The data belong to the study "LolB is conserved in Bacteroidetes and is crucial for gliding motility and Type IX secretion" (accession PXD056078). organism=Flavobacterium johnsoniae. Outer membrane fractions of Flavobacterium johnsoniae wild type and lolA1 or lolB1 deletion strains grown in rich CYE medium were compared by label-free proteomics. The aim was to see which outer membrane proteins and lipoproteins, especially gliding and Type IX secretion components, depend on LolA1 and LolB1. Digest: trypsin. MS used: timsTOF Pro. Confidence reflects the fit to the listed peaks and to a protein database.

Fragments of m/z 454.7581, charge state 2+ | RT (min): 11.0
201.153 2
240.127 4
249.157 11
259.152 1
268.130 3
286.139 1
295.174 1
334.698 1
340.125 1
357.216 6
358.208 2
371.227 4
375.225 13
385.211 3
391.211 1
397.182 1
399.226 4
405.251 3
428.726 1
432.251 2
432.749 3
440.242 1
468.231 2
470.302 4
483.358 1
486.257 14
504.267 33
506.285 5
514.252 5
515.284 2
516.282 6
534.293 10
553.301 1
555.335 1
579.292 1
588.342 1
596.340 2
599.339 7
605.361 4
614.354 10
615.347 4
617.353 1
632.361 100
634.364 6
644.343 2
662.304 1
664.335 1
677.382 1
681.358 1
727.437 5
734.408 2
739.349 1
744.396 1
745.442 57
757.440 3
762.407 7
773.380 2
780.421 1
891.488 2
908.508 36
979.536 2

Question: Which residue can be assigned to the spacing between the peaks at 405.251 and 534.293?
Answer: The gap comes to 129.042. The residue that fits is glutamate (E), residue mass 129.043.

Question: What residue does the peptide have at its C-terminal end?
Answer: Lysine, symbol K.

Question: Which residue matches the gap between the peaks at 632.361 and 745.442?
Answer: A residue mass of 113.084, that of leucine or isoleucine (L/I), matches the observed gap of 113.081.

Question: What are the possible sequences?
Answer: YLKEVEK, 99%

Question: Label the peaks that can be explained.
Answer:
a2 249.157
y3-H2O 357.216
internal LKE 371.227
y3 375.225
b3 405.251
y4-H2O 486.257
y4 504.267
b4-H2O 516.282
b4 534.293
y5-H2O 614.354
b5-H2O 615.347
y5 632.361
y6-H2O 727.437
a6 734.408
b6-H2O 744.396
y6 745.442
b6 762.407
precursor 908.508